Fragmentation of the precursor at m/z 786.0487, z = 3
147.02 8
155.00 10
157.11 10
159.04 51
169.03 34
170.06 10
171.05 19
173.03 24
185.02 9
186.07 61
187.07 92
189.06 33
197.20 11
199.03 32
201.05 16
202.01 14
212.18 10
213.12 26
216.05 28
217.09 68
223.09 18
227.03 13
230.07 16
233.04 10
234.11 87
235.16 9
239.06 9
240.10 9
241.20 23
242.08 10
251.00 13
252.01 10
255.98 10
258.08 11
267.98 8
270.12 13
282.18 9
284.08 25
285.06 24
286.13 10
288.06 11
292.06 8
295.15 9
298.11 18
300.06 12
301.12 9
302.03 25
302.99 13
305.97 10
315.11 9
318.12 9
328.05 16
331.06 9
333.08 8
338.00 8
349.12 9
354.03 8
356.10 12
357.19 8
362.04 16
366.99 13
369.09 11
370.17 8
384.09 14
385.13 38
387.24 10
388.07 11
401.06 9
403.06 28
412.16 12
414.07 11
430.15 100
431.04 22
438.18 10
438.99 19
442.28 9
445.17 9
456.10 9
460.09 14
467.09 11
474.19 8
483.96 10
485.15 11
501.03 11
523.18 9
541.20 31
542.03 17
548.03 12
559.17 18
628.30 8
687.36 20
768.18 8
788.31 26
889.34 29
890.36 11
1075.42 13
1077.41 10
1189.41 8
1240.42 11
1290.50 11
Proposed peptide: GQ[Deamidated]DTVGQYSETNSVTTKEPVSK (high, 85%); alternatively something else (very low, 15%)
Elemental formula: C98H158N26O41
Precursor error: +7.0 ppm
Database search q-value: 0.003
Order not fixed by the main ion series: G1-Q2, V5-E10, T11-N12, S13-V14, T16-E18
Fragment matches: y(1) (147.02) | a(2) (159.04) | b(2)-H2O (169.03) | b(2) (187.07) | y(2)-NH3 (217.09) | y(2) (234.11) | b(3) (302.03) | y(3)-H2O (315.11) | y(3) (333.08) | b(4)-H2O (385.13) | b(4) (403.06) | y(4)-H2O (412.16) | y(4) (430.15) | y(4) isotope (431.04) | y(13)^3+ or a(5) (474.19) | b(5)-NH3 (485.15) | b(6)-H2O or y(5)-H2O (541.20) | y(5) or b(6) (559.17) | y(6) or b(7) (687.36) | y(7) (788.31) | y(8) (889.34) | y(8) isotope (890.36) | y(10) (1075.42) | y(12) (1290.50)

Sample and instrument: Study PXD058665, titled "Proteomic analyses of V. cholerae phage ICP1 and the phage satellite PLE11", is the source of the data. Species listed for the study: Vibrio cholerae O1 biovar El Tor str. N16961 and Vibrio phage ICP1_2006_E. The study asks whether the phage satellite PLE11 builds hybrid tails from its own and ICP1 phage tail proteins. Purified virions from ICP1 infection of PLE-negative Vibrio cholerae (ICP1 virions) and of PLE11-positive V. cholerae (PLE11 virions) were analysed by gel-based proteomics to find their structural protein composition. Conditions of this sample: strain: ICP1_2006_Dha_E deltaCRISPR deltacas2-3; material: purified ICP1 virions; genotype: PLE-negative host; treatment: infection with ICP1_2006_Dha_E deltaCRISPR deltacas2-3 at MOI 2.5. The protease here was trypsin. The instrument in this experiment was Orbitrap Fusion Lumos; ions were fragmented by HCD. Fragment m/z values are accurate only to about 0.5.